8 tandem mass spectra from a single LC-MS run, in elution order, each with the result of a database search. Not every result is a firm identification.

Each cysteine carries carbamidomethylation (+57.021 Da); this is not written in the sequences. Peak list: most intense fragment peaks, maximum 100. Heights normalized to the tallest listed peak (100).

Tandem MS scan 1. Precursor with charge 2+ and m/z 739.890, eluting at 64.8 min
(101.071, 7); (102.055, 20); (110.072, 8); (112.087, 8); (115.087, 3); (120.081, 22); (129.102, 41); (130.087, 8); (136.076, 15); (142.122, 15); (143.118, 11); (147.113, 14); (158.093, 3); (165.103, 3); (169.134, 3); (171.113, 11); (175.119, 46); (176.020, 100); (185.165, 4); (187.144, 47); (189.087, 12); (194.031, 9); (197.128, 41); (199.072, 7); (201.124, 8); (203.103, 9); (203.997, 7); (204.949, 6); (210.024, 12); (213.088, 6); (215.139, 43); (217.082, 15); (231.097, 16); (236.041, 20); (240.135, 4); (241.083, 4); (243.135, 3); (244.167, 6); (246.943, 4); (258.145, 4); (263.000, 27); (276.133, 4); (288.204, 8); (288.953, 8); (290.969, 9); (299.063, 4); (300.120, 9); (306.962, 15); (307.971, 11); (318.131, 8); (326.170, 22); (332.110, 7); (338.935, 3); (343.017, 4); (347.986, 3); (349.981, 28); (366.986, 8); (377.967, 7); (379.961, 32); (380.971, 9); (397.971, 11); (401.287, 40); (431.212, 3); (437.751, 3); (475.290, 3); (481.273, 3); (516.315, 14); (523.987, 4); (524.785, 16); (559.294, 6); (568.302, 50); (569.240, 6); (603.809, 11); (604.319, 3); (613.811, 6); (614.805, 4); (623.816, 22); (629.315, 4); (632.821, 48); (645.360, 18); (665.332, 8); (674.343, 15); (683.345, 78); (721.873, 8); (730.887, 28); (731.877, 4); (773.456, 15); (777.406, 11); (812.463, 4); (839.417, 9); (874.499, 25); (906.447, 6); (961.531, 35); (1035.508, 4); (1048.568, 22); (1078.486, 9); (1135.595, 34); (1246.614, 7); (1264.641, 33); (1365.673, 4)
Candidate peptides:
- ITESSSTKEDLLR: almost certain, 99%
PTMs: none; Explained intensity: 58%; Order not shown by the fragments: none
Marked peaks:
- y1+, 175.12
- y2+, 288.20
- y3+, 401.29
- y4+, 516.32
- y5+, 645.36
- y6+, 773.46
- y7+, 874.50
- y7++, 437.75
- y8+, 961.53
- y8++, 481.27
- y9+, 1048.57
- y9++, 524.79
- y10+, 1135.60
- y10++, 568.30
- y11+, 1264.64
- y11++, 632.82
- y12+, 1365.67
- y12++, 683.35
- b2+, 215.14
- b4+, 431.21
- b10+, 1078.49
- y1-NH3+, 158.09
- y10-H2O++, 559.29
- y11-H2O+, 1246.61
- y11-H2O++, 623.82
- y12-H2O++, 674.34
- b2-H2O+, 197.13
- b3-H2O+, 326.17
- a2+, 187.14
- precursor-H2O++, 730.89
- internal ST, 189.09
- internal ES-H2O, 199.07
- internal TE-CO, 203.10
- internal TE-H2O, 213.09
- internal ES, 217.08
- internal TE, 231.10
- internal KE-H2O, 240.14
- internal KE, 258.15
- internal TES-H2O, 300.12
- internal TES, 318.13
- immonium E, 102.06
- immonium R-NH3, 112.09

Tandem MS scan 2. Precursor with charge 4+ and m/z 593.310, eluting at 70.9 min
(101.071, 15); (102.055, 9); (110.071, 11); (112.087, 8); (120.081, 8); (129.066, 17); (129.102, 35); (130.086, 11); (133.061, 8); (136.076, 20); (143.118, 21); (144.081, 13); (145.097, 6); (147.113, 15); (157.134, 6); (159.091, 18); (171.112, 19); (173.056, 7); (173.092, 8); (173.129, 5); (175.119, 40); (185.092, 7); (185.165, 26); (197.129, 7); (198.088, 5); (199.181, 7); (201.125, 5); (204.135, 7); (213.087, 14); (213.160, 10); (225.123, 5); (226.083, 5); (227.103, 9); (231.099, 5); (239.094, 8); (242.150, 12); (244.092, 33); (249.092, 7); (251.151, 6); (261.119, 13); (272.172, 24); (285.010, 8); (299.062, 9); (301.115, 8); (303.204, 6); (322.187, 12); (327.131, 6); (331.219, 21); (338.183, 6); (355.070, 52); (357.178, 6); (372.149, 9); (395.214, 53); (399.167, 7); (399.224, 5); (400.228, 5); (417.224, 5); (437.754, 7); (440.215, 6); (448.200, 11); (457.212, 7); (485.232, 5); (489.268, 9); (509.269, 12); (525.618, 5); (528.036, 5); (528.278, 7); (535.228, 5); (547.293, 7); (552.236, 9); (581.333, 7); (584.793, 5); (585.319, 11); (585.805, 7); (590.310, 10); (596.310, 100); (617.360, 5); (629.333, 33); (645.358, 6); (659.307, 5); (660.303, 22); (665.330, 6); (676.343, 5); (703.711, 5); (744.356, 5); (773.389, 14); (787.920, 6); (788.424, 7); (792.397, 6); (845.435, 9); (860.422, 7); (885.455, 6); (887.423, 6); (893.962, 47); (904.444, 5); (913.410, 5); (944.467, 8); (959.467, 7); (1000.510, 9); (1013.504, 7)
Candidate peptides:
- AGDQLVPDNLKETDKEKGEVGK: almost certain, 99%
PTMs: none; Explained intensity: 36%; Order not shown by the fragments: A1-G2, N9-D14, K15-E16, G18-E19
Marked peaks:
- y1+, 147.11
- y2+, 204.14
- y3+, 303.20
- y5+, 489.27
- y6+, 617.36
- y8++, 437.75
- y14++, 787.92
- y14+++, 525.62
- y15++, 845.44
- y16++, 893.96
- y16+++, 596.31
- y17+++, 629.33
- b2+, 129.07
- b3+, 244.09
- b4+, 372.15
- b5+, 485.23
- y1-H2O+, 129.10
- y1-NH3+, 130.09
- y16-NH3++, 885.46
- b3-H2O+, 226.08
- a2+, 101.07
- internal GDQ, 301.12
- internal PDN, 327.13
- internal DQL, 357.18
- internal PDNL, 440.22
- immonium E, 102.06
- y14++ isotope, 788.42

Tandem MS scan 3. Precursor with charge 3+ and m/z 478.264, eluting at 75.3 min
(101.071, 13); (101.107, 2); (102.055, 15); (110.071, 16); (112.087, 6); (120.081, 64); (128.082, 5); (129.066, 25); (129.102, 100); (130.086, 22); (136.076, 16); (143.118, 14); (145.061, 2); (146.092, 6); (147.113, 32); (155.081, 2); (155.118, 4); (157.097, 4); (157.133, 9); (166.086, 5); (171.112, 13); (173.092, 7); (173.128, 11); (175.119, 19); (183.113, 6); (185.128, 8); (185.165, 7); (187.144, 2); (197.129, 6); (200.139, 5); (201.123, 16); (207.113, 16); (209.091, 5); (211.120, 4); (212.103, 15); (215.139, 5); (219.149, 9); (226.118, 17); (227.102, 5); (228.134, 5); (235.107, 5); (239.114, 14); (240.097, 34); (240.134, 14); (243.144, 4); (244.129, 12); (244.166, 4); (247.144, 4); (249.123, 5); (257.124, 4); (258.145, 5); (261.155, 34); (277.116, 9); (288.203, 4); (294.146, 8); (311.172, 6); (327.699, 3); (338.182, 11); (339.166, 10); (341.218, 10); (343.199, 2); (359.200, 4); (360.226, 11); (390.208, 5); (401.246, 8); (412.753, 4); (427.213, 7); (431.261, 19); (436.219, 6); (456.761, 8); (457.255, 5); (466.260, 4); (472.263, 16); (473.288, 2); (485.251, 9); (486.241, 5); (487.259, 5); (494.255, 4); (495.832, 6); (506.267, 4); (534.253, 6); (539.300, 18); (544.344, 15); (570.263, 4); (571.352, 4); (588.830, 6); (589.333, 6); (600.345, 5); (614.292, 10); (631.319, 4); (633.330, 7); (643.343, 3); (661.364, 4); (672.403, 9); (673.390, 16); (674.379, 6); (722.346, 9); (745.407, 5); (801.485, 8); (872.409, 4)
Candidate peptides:
- QQVFEKELAVNK: almost certain, 99%
PTMs: none; Explained intensity: 63%; Order not shown by the fragments: F4-E5
Marked peaks:
- y1+, 147.11
- y2+, 261.16
- y3+, 360.23
- y4+, 431.26
- y5+, 544.34
- y6+, 673.39
- y7+, 801.49
- y7++, 401.25
- y9++, 539.30
- y10++, 588.83
- b2+, 257.12
- y1-H2O+, 129.10
- y1-NH3+, 130.09
- y2-H2O+, 243.14
- y2-NH3+, 244.13
- y3-NH3+, 343.20
- y8-H2O++, 456.76
- y8-NH3++, 457.26
- b2-H2O+, 239.11
- b2-NH3+, 240.10
- b3-H2O+, 338.18
- b3-NH3+, 339.17
- b4-H2O+, 485.25
- b5-H2O+, 614.29
- b7-NH3+, 872.41
- b7-H2O++, 436.22
- a1+, 101.07
- precursor-H2O+++, 472.26
- internal AV-CO, 143.12
- internal LA-CO, 157.13
- internal AV, 171.11
- internal LA, 185.13
- internal QV-CO, 200.14
- internal VF-CO, 219.15
- internal QV, 228.13
- internal EK-H2O, 240.13
- internal VF, 247.14
- internal FE-CO, 249.12
- internal EK, 258.15
- internal FE, 277.12
- internal FEKE, 534.25
- immonium K, 101.11
- immonium E, 102.06
- immonium F, 120.08
- y10++ isotope, 589.33

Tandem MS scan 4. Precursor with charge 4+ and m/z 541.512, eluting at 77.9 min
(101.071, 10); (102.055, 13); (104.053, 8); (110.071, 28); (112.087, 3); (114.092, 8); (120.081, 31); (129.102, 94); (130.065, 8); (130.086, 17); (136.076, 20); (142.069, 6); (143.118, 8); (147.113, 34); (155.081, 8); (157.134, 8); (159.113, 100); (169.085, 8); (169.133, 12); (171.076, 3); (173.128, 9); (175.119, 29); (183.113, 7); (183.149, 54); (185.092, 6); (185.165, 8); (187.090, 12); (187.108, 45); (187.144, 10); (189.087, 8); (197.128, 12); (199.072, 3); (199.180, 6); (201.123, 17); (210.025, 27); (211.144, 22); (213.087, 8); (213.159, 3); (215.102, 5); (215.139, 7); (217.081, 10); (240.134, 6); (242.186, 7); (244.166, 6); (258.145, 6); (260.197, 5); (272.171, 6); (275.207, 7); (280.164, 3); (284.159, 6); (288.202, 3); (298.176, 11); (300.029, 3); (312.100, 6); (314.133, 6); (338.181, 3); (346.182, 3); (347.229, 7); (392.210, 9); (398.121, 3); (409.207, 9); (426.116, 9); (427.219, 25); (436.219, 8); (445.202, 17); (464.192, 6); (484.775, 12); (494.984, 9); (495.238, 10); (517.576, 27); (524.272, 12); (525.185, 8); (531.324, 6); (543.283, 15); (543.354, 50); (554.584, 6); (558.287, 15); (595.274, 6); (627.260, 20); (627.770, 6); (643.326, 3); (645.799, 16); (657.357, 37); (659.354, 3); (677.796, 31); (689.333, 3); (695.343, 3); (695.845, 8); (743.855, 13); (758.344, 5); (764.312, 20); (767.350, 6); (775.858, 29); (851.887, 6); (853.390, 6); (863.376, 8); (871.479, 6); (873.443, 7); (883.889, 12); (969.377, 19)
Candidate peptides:
- SVPLSEPVTM[Oxidation]DKVHYCER: almost certain, 99%
PTMs: oxidation on M10; Explained intensity: 38%; Order not shown by the fragments: S1-V2, S5-E6, P7-V8, T9-K12, C16-E17
Marked peaks:
- y1+, 175.12
- y3+, 464.19
- y4+, 627.26
- y4++, 314.13
- y5+, 764.31
- y6+, 863.38
- y10++, 677.80
- y12++, 775.86
- y12+++, 517.58
- y14++, 883.89
- y16++++, 494.98
- b2+, 187.11
- b3+, 284.16
- y10-CH4SO++, 645.80
- y12-CH4SO++, 743.86
- y12-NH3++, 767.35
- a2+, 159.11
- internal PLS-H2O, 280.16
- internal PLS, 298.18
- internal PLSE, 427.22
- internal PLSEP, 524.27
- immonium E, 102.06
- immonium M, 104.05
- immonium H, 110.07
- immonium R-NH3, 112.09
- immonium Y, 136.08
- y16++++ isotope, 495.24

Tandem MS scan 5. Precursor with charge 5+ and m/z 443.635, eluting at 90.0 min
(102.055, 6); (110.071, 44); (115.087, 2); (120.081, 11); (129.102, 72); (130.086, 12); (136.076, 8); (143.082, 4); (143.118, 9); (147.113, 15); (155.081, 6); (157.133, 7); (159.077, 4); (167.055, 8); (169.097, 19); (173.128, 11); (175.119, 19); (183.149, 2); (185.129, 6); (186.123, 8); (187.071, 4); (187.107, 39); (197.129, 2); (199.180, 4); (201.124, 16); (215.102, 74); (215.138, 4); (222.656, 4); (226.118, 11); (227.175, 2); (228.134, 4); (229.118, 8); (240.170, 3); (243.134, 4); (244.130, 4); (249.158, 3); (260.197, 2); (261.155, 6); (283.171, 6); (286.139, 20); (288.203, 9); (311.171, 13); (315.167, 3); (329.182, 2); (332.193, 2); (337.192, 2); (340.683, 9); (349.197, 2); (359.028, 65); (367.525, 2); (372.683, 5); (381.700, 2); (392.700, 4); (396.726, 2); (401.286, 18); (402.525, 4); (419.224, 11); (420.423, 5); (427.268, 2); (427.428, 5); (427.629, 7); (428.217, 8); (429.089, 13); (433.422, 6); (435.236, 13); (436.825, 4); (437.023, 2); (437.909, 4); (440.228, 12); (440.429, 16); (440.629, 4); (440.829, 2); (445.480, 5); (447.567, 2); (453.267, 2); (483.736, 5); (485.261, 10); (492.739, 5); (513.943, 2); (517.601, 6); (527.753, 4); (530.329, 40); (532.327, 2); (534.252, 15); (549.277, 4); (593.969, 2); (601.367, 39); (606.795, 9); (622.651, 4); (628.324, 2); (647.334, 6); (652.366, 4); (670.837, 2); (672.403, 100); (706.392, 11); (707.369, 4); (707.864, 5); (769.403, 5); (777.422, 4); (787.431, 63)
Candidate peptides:
- KKLEM[Oxidation]DLKDLEAHIDSANK: almost certain, 99%
PTMs: oxidation on M5; Explained intensity: 26%; Order not shown by the fragments: L3-D6
Marked peaks:
- y1+, 147.11
- y2+, 261.16
- y3+, 332.19
- y4+, 419.22
- y5+, 534.25
- y6+, 647.33
- y7++, 392.70
- y8++, 428.22
- y9++, 492.74
- y10++, 549.28
- y11++, 606.80
- y12++, 670.84
- y12+++, 447.57
- y13+++, 485.26
- b2++, 129.10
- b16+++, 628.32
- y1-NH3+, 130.09
- y2-NH3+, 244.13
- y3-NH3+, 315.17
- y9-H2O++, 483.74
- b2-NH3+, 240.17
- b6-NH3++, 372.68
- b12-NH3++, 707.37
- precursor-NH3^5, 440.23
- immonium E, 102.06
- immonium H, 110.07
- precursor-NH3^5 isotope, 440.43
- precursor-NH3^5 2nd isotope, 440.63
- precursor-NH3^5 3rd isotope, 440.83

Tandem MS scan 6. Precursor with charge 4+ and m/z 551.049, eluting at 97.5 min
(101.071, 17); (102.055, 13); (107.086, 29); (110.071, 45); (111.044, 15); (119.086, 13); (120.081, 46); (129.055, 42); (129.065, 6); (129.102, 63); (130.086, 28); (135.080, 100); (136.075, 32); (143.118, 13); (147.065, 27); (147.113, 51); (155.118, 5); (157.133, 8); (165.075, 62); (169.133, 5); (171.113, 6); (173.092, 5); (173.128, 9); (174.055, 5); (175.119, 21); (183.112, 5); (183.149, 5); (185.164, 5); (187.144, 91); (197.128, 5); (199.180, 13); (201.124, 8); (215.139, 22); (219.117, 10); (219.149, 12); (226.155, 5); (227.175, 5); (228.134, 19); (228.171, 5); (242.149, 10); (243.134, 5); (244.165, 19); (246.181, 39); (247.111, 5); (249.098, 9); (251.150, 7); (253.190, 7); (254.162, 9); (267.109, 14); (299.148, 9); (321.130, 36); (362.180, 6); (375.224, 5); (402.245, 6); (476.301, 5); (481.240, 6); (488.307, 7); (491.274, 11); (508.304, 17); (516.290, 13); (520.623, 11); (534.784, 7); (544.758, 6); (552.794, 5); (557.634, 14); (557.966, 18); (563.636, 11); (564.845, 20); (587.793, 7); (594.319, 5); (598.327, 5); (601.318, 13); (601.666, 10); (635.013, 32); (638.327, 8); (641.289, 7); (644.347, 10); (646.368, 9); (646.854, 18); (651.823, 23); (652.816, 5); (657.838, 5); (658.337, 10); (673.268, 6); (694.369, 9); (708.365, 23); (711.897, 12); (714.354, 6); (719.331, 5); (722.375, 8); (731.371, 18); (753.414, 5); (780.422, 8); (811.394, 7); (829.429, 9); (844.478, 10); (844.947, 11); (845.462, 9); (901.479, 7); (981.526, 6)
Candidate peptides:
- [Acetyl]-QKTLEHLQLSHDQLLEVK: highly likely, 90%
PTMs: acetylation on the N-terminus; Explained intensity: 27%; Order not shown by the fragments: Q1-K2, L7-L9, D12-L14
Marked peaks:
- y1+, 147.11
- y2+, 246.18
- y3+, 375.22
- y4+, 488.31
- y7+, 844.48
- y8+, 981.53
- y8++, 491.27
- y9++, 534.78
- y12++, 711.90
- y13++, 780.42
- y13+++, 520.62
- y14++, 844.95
- y14+++, 563.64
- y15++, 901.48
- y16+++, 635.01
- y1-H2O+, 129.10
- y1-NH3+, 130.09
- y2-H2O+, 228.17
- y11-NH3++, 646.85
- internal TLEH, 481.24
- immonium Q, 101.07
- immonium E, 102.06
- immonium H, 110.07

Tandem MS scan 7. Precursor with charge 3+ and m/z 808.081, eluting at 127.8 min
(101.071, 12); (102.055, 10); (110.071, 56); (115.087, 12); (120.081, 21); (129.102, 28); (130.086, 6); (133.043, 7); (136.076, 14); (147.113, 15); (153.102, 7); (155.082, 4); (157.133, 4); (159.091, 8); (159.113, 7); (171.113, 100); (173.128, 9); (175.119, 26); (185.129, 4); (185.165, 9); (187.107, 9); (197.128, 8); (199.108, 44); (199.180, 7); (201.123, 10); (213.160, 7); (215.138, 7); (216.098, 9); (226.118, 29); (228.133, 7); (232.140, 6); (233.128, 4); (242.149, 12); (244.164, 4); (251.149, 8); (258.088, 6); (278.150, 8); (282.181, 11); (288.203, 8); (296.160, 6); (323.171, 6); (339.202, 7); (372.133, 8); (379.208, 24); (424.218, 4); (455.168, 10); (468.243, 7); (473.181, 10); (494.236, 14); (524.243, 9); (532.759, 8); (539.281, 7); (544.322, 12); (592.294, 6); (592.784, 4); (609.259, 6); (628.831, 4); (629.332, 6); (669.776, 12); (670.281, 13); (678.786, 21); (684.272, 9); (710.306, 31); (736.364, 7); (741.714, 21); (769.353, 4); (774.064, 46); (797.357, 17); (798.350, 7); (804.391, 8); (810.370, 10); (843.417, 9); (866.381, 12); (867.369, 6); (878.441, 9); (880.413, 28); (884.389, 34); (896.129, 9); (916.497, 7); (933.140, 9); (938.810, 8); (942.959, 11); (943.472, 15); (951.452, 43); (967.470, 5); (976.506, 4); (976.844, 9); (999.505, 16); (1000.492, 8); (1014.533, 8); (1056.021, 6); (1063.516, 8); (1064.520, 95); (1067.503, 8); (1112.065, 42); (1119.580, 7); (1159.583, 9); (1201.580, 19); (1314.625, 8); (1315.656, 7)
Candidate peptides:
- TPPQLEALQELHPYMEGAQLR as its M+1 isotope: highly likely, 90%
PTMs: none; Explained intensity: 46%; Order not shown by the fragments: A7-L11, M15-E16, G17-Q19
Marked peaks:
- y1+, 175.12
- y2+, 288.20
- y5+, 544.32
- y7+, 804.39
- y8+, 967.47
- y9+, 1064.52
- y9++, 532.76
- y10+, 1201.58
- y15++, 878.44
- y16++, 942.96
- y17++, 999.51
- y19++, 1112.07
- y19+++, 741.71
- y20+++, 774.06
- b2+, 199.11
- b3+, 296.16
- b4+, 424.22
- b19++, 1067.50
- y9-NH3++, 524.24
- y10-H2O++, 592.29
- y10-NH3++, 592.78
- b3-H2O+, 278.15
- a2+, 171.11
- internal PPQ, 323.17
- internal PQL, 339.20
- internal PQLE, 468.24
- internal PQLEA, 539.28
- immonium Q, 101.07
- immonium E, 102.06
- immonium H, 110.07
- immonium Y, 136.08

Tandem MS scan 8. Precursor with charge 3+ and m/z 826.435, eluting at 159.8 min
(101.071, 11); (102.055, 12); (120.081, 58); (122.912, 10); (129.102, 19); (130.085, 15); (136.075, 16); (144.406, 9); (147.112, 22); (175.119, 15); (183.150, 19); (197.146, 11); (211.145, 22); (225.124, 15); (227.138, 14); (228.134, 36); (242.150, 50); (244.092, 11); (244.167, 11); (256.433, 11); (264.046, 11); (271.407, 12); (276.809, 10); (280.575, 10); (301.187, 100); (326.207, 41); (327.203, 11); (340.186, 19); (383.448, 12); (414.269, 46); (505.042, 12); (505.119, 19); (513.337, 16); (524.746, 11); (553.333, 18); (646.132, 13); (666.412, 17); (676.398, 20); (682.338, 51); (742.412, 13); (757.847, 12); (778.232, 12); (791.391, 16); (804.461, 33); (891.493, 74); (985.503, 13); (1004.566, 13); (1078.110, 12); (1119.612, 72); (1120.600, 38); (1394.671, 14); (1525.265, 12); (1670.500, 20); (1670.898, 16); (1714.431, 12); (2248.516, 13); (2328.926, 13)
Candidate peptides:
- LQTSVDFPLEN[Deamidated]LDLSQYVIGPK: more likely than not, 70%
- LQTSVDFPLENLDLSQYVIGPK as its M+1 isotope: less likely, 30%
Marked peaks (best match):
- y1+, 147.11
- y2+, 244.17
- y3+, 301.19
- y4+, 414.27
- y5+, 513.34
- y6+, 676.40
- y7+, 804.46
- y8+, 891.49
- y9+, 1004.57
- y10+, 1119.61
- b2+, 242.15
- b7+, 791.39
- y1-H2O+, 129.10
- y1-NH3+, 130.09
- y2-NH3+, 227.14
- b2-NH3+, 225.12
- internal PL-CO, 183.15
- internal PL, 211.15
- internal PLE, 340.19
- immonium Q, 101.07
- immonium E, 102.06
- immonium F, 120.08
- immonium Y, 136.08

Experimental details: Sample source (organism): Homo sapiens. Proteolysis: trypsin. These are HCD spectra.